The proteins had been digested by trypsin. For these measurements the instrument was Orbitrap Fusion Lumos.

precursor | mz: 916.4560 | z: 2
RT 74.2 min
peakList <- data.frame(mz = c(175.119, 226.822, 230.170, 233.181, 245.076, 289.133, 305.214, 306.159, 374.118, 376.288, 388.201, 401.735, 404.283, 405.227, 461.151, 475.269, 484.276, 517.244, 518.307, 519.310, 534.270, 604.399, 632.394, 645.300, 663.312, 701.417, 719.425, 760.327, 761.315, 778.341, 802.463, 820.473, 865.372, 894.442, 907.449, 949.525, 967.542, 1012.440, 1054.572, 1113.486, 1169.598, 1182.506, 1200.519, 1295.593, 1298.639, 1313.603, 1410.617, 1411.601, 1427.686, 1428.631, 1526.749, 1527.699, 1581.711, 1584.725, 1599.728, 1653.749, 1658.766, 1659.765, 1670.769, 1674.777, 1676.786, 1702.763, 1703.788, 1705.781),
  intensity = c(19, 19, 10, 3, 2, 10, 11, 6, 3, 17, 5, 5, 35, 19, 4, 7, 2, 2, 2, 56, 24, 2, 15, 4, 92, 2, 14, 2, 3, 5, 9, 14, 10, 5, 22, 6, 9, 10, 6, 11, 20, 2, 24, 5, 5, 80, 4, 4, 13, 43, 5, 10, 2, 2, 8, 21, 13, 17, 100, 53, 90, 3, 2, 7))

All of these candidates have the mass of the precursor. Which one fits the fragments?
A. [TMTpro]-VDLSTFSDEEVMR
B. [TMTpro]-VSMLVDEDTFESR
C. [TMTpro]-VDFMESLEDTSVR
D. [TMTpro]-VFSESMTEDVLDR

A, i.e. [TMTpro]-VDLSTFSDEEVMR.

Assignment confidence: 99%
Fragment annotation: 175.119 y1, 245.076 internal DE, 289.133 y2-NH3, 305.214 whole tag, 306.159 y2, 374.118 internal DEE, 376.288 a1, 388.201 y3-NH3, 404.283 b1, 405.227 y3, 461.151 internal SDEE, 517.244 y4-NH3, 519.310 b2, 534.270 y4, 604.399 a3, 632.394 b3, 645.300 y5-H2O, 663.312 y5, 701.417 b4-H2O, 719.425 b4, 760.327 y6-H2O, 761.315 y6-NH3, 778.341 y6, 802.463 b5-H2O, 820.473 b5, 865.372 y7, 907.449 parent-H2O(2+), 949.525 b6-H2O, 967.542 b6, 1012.440 y8, 1054.572 b7, 1113.486 y9, 1169.598 b8, 1182.506 y10-H2O, 1200.519 y10, 1295.593 y11-H2O, 1298.639 b9, 1313.603 y11, 1410.617 y12-H2O, 1411.601 y12-NH3, 1427.686 b10, 1428.631 y12, 1526.749 b11